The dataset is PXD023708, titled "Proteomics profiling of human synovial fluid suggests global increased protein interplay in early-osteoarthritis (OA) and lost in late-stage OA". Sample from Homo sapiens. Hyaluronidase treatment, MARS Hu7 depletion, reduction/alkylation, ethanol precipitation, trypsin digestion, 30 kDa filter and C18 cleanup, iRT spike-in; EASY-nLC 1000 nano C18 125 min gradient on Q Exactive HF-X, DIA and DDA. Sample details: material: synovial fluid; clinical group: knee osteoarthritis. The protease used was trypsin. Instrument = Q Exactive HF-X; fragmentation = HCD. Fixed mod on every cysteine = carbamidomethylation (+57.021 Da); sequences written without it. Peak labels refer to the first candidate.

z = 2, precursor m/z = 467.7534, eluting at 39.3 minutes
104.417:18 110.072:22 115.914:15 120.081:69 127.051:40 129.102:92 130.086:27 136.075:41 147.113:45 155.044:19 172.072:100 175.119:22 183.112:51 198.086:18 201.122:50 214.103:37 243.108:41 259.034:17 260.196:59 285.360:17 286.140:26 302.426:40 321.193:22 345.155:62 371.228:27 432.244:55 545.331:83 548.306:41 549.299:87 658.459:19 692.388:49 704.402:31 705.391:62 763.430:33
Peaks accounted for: imm(F) 120.081 | y1-H2O 129.102 | y1-NH3 130.086 | y1 147.113 | b2-NH3 155.044 | b2 172.072 | b3 243.108 | y2 260.196 | internal IGD 286.140 | y4 432.244 | y5 545.331 | y6 692.388 | y7 763.430
Candidates, best first:
1. GNAFIGDIK | 99%
Mods: none | Calculated mass: 933.4920 Da | Error: +0.3 ppm | Intensity explained: 48% | Cleavages seen: 6 of 8 | Protein: Inter-alpha-trypsin inhibitor heavy chain H1 (ITIH1, P19827) | Position in protein: 106-114 | Species: Homo sapiens | Measured neutral mass: 933.492 Da | Peptide ends: one end was not made by the enzyme | Stretches of unproven order: G1-N2, G6-D7